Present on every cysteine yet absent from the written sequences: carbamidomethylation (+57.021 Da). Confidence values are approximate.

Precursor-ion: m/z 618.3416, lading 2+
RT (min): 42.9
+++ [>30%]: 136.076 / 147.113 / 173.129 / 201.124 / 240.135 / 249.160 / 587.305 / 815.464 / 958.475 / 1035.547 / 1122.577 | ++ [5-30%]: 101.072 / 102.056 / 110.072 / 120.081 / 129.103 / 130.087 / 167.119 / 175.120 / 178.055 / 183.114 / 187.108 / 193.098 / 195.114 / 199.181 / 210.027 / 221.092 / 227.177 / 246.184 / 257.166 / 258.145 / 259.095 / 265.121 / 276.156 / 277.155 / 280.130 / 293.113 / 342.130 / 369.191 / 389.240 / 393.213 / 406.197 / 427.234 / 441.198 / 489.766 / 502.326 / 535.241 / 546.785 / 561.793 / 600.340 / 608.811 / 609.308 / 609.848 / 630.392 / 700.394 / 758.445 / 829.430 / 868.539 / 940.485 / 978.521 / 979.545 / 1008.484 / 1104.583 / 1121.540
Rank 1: ISGYGQQLLEK [90%]
Modifications: none | Elemental formula: C55H90N14O18 | Backbone bonds with an ion: 10 of 10 | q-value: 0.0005 | Measured neutral mass: 1234.669 Da | Order not fixed by the main ion series: none
Marked peaks: 147.113 [y1], 276.156 [y2], 389.240 [y3], 502.326 [y4], 630.392 [y5], 758.445 [y6], 815.464 [y7], 978.521 [y8], 489.766 [y8^2+], 1035.547 [y9], 1122.577 [y10], 561.793 [y10^2+], 201.124 [b2], 258.145 [b3], 129.103 [y1-H2O], 130.087 [y1-NH3], 1104.583 [y10-H2O], 183.114 [b2-H2O], 240.135 [b3-H2O], 829.430 [b8-H2O], 173.129 [a2], 193.098 [GY-CO internal], 199.181 [LL-CO internal], 221.092 [GY internal], 227.177 [LL internal], 427.234 [GQQL internal], 101.072 [Imm-Q], 102.056 [Imm-E], 136.076 [Imm-Y]

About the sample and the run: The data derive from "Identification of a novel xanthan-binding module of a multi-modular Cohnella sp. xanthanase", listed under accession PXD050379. The origin of the sample is Cohnella sp. Sample details: strain: 56 VKM B-36720; genome: JAZDQE000000000; material: culture supernatant (secretome); extract: in-gel tryptic digest. Protease for the digest: trypsin. Mass spectrometer Q Exactive HF, fragmentation HCD.